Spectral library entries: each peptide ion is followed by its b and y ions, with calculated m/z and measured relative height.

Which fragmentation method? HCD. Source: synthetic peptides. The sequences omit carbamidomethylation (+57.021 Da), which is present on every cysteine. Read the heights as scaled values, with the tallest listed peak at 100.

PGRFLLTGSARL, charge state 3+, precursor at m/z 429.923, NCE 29
132.1019	2	y1
223.6397	3	y4^2+
229.6292	4	b4^2+
252.1505	1	y5^2+
286.1712	46	b5^2+
288.2030	2	y2
302.6743	8	y6^2+
311.1826	7	b3
342.7132	22	b6^2+
359.2401	12	y3
393.2371	5	b7^2+
421.7478	3	b8^2+
446.2722	28	y4
458.2510	8	b4
503.2936	100	y5
567.3431	2	y10^2+
571.3351	60	b5
595.8538	26	y11^2+
604.3413	89	y6
684.4191	27	b6
717.4254	8	y7

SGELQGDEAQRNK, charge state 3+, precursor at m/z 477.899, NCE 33
145.0608	72	b2
147.1128	23	y1
261.1557	6	y2
274.1034	75	b3
308.6799	7	y5^2+
373.2012	20	y6^2+
387.1874	9	b4
417.2568	13	y3
430.7147	7	y7^2+
459.2254	99	y8^2+
515.2460	54	b5
523.2547	71	y9^2+
545.3154	17	y4
579.7968	100	y10^2+
616.3525	28	y5
644.3180	35	y11^2+
672.8287	43	y12^2+
745.3951	26	y6
860.4221	13	y7
917.4435	75	y8
1045.5021	10	y9

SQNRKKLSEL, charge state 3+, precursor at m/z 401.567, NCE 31
132.1019	100	y1
216.0979	35	b2
371.7196	29	b6^2+
428.2616	28	b7^2+
461.2606	21	y4
471.7776	28	b8^2+
486.2419	20	b4
494.3009	24	y8^2+
536.2989	57	b9^2+
558.3302	17	y9^2+
614.3369	33	b5
742.4318	23	b6

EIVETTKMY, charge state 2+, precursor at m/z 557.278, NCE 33
182.0812	87	y1
243.1339	100	b2
313.1216	22	y2
342.2024	10	b3
436.2151	3	y7^2+
441.2166	64	y3
471.2449	5	b4
542.2643	35	y4
572.2926	3	b5
643.3120	71	y5
673.3403	9	b6
772.3546	61	y6
871.4230	49	y7
932.4758	5	b8

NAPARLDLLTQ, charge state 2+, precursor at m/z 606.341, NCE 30
147.0764	100	y1
186.0873	19	b2
248.1241	78	y2
361.2082	3	y3
510.2783	3	b5
513.8007	8	y9^2+
533.3062	7	b10^2+
738.3893	19	b7
851.4734	29	b8
858.5043	5	y7
964.5574	58	b9
1026.5942	39	y9
1065.6051	25	b10

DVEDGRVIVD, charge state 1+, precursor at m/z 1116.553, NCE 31
344.1452	4	b3
658.3882	100	y6
672.2947	23	b6
771.3632	7	b7
773.4152	16	y7
884.4472	10	b8
983.5156	41	b9
1001.5262	64	y9

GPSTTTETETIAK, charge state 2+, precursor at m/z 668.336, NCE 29
147.1128	20	y1
155.0815	75	b2
218.1499	43	y2
242.1135	55	b3
331.2340	14	y3
343.1612	20	b4
432.2816	24	y4
444.2089	10	b5
497.2586	1	y9^2+
545.2566	3	b6
547.7824	1	y10^2+
561.3243	12	y5
591.2985	1	y11^2+
639.8248	34	y12^2+
662.3719	43	y6
674.2991	3	b7
775.3469	1	b8
791.4146	46	y7
892.4622	100	y8
904.3894	2	b9
993.5099	96	y9
1005.4371	3	b10
1094.5576	53	y10
1118.5211	2	b11
1181.5896	63	y11
1189.5583	1	b12

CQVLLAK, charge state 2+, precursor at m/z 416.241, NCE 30
147.1128	72	y1
218.1499	100	y2
289.0965	71	b2
331.2340	56	y3
388.1649	54	b3
444.3181	64	y4
501.2490	24	b4
543.3865	90	y5
614.3331	6	b5
671.4450	19	y6

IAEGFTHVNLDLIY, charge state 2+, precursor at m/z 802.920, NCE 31
182.0812	48	y1
185.1284	34	b2
295.1652	45	y2
314.1711	9	b3
371.1925	2	b4
485.2431	9	b9^2+
518.2609	2	b5
523.2762	2	y4
541.7851	9	b10^2+
599.2986	100	b11^2+
619.3086	1	b6
655.8406	9	b12^2+
712.3826	5	b13^2+
756.3675	10	b7
855.4359	18	b8
969.4789	13	b9
1082.5629	16	b10
1197.5898	100	b11
1310.6740	91	b12
1420.7107	2	y12
1423.7579	6	b13

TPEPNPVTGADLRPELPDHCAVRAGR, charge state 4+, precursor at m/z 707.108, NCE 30
175.1190	5	y1
199.1077	34	b2
328.1503	31	b3
463.7405	73	y8^2+
539.2460	8	b5
569.7803	4	y10^2+
582.9775	77	y15^3+
621.3198	8	y16^3+
626.3224	10	y11^2+
664.0060	18	y18^3+
674.8464	1	b13^2+
697.6886	35	y19^3+
730.7114	6	y20^3+
735.3672	1	b7
739.3701	12	y13^2+
763.0623	100	y21^3+
787.8941	4	b15^2+
801.0767	12	y22^3+
833.4276	100	y23^3+
836.4149	1	b8
844.4361	5	b16^2+
865.4308	6	b24^3+
873.9626	8	y15^2+
876.4418	14	y24^3+
950.4760	8	b18^2+
1046.0293	1	y19^2+
1079.5004	10	b11
1144.0898	5	y21^2+
1362.6854	1	y25^2+

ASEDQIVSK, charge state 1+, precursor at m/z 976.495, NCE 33
147.1128	12	y1
159.0764	10	b2
234.1448	40	y2
288.1190	11	b3
333.2133	40	y3
403.1460	38	b4
446.2973	27	y4
531.2045	100	b5
574.3559	23	y5
644.2886	69	b6
689.3828	19	y6
743.3570	13	b7

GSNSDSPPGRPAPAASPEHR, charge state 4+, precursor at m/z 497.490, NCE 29
145.0608	11	b2
175.1190	9	y1
259.1037	3	b3
269.6403	40	y4^2+
312.1779	15	y2
313.1562	13	y5^2+
346.1357	4	b4
348.6748	4	y6^2+
432.7198	12	y8^2+
441.2205	7	y3
448.2373	8	y13^3+
461.1627	3	b5
480.5883	100	y14^3+
509.5989	13	y15^3+
516.7647	3	y10^2+
538.2732	64	y4
623.3260	6	y12^2+
625.3052	20	y5
671.8524	97	y13^2+
696.3423	10	y6
720.3787	65	y14^2+
763.8948	24	y15^2+
767.3795	6	y7
821.4083	8	y16^2+
864.4323	8	y8
1032.5221	4	y10
1641.8092	2	y16